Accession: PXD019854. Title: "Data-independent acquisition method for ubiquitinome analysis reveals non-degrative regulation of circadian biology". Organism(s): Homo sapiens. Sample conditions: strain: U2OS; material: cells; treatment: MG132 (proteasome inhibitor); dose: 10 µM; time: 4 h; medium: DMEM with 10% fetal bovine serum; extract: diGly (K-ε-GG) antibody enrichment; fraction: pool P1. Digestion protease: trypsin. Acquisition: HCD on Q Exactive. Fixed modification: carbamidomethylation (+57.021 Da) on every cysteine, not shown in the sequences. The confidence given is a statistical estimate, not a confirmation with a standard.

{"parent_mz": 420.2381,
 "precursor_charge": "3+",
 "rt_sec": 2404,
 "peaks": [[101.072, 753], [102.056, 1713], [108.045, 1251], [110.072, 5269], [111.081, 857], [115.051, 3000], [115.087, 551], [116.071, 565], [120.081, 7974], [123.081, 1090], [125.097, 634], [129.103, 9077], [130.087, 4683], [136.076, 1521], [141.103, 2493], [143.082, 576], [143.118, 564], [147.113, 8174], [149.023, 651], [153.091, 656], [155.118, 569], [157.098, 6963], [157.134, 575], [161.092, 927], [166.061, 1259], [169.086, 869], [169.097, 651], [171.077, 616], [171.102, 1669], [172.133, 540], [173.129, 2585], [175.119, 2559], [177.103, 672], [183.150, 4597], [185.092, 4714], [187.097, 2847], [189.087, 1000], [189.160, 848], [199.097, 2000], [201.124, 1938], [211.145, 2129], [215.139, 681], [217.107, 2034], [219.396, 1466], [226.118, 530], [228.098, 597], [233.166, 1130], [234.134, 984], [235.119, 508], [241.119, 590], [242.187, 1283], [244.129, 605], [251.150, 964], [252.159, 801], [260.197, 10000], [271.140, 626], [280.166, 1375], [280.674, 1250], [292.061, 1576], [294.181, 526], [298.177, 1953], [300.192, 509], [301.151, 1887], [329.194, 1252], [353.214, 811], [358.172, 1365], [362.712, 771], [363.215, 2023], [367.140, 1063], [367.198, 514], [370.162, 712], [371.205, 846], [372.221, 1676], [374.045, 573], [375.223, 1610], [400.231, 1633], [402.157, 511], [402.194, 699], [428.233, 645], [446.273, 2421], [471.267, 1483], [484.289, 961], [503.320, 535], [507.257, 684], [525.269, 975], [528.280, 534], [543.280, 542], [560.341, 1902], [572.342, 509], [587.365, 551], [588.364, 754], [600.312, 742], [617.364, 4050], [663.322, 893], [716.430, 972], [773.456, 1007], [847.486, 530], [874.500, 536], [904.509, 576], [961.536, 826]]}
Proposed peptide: SPLSTGVK(gg)DLK, high
Elemental formula: C54H95N15O19; Calculated monoisotopic mass: 1257.6929 Da; Precursor mass error: -0.3 ppm; Intensity explained: 36%; Cleavages seen: 9 of 10; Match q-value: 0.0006; Protein: Protein TASOR 2 (TASOR2, Q5VWN6); Residues: 158-168; Neutral mass: 1257.692 Da; Residues whose order the peaks leave open: S1-P2
Explained peaks: y1-H2O (129.103); y1-NH3 (130.087); y1 (147.113); a2 (157.098); b2 (185.092); y2-H2O (242.187); y2 (260.197); b3-H2O (280.166); b3 (298.177); b4-H2O (367.198); y3 (375.223); b6-H2O (525.269); b6 (543.280); y4 (617.364); y5 (716.430); y6 (773.456); y7 (874.500); y8 (961.536)